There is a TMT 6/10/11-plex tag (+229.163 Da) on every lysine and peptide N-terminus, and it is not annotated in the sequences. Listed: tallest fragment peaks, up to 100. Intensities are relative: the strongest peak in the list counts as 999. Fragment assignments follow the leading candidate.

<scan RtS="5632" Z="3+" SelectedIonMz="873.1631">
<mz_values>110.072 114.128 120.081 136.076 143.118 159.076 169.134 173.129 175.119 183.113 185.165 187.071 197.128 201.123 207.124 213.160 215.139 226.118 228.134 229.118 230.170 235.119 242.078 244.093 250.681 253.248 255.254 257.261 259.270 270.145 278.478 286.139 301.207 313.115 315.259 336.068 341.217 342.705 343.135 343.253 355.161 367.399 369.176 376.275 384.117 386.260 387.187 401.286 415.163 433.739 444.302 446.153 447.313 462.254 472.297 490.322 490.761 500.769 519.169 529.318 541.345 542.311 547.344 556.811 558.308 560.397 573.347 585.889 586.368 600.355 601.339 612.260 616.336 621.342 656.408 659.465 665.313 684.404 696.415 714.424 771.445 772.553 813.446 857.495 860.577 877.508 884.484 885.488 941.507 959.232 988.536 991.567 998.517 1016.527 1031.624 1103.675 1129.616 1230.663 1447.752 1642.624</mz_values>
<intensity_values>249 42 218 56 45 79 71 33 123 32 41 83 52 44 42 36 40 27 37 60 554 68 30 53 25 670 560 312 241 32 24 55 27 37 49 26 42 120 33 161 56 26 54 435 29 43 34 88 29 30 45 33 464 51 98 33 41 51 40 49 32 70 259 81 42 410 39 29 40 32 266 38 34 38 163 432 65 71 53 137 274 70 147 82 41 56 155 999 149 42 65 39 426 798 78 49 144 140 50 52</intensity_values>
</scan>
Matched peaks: 376.275 -> y1, 447.313 -> y2, 560.397 -> y3, 659.465 -> y4, 772.553 -> y5, 1031.624 -> y8, 343.253 -> b1, 472.297 -> b2, 601.339 -> b3, 714.424 -> b4, 771.445 -> b5, 885.488 -> b6, 1016.527 -> b7, 1129.616 -> b8, 1230.663 -> b9, 696.415 -> b4-H2O, 998.517 -> b7-H2O, 315.259 -> a1, 444.302 -> a2, 573.347 -> a3, 857.495 -> a6, 988.536 -> a7, 159.076 -> internal TG, 173.129 -> internal SI-CO, 183.113 -> internal SI-H2O, 185.165 -> internal IV-CO, 187.071 -> internal DA, 197.128 -> internal LT-H2O, 201.123 -> internal SI, 213.160 -> internal IV, 215.139 -> internal LT, 229.118 -> internal LD, 244.093 -> internal DAG, 286.139 -> internal GLD, 387.187 -> internal TGLD, 230.170 -> cleaved tag
Likeliest peptide: LEELGNMLTGLDAGDSIVIAK
Chance of being right: 90%
Mods: only the fixed ones
Error: +8.6 ppm
Measured neutral mass: 2616.467 Da
Stretches of unproven order: G10-A13, G14-S16

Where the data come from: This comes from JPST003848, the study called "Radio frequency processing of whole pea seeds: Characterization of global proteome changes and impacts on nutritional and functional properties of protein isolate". This sample is of Lathyrus oleraceus subsp. oleraceus origin. Recorded for this sample: material: seed protein isolate. The proteins underwent trypsin digestion. What were the spectra measured on? Q Exactive.